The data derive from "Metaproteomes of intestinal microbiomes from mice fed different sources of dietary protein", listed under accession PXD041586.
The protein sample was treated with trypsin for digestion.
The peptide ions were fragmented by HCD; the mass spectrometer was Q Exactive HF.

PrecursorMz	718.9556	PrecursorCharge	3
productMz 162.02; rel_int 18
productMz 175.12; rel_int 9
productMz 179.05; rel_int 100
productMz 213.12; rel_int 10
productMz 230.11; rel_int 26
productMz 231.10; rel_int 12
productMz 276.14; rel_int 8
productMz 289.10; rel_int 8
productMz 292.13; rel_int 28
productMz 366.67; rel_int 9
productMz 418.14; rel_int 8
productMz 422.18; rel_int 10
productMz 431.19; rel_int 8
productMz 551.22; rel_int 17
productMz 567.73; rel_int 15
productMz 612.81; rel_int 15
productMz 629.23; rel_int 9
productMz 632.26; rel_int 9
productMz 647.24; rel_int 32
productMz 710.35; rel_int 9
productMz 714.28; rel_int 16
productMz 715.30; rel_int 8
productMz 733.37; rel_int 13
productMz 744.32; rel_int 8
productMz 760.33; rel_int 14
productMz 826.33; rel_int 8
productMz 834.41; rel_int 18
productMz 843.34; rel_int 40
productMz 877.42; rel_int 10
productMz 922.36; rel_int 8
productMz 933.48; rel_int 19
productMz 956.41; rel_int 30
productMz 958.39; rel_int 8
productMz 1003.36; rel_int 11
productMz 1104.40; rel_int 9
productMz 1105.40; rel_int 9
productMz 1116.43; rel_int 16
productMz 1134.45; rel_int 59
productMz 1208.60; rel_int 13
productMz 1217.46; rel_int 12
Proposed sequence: TQAGC[Carbamidomethyl]EITC[Carbamidomethyl]PDNSHYELC[Carbamidomethyl]
Assignment confidence: 0.90
PTMs: carbamidomethylation on C5, carbamidomethylation on C9 and carbamidomethylation on C18
Molecular formula: C86H131N25O34S3
Monoisotopic mass: 2153.8452 Da
Explained intensity: 52%
Cleavages seen: 7 of 17
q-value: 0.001
Protein: Mucin-2 (Fcgbp, E9Q9C6)
Location: 1522-1539
Termini: one end was not made by the enzyme
Matched peaks:
y1: 179.05
b2: 230.11
int AGC[Carbamidomethyl]: 289.10
y2: 292.13
int AGC[Carbamidomethyl]E: 418.14
int PDNSH: 551.22
y9++: 567.73
b6-H2O: 629.23
b6: 647.24
int PDNSHY: 714.28
b7: 760.33
y7: 922.36
y9-H2O: 1116.43
y9: 1134.45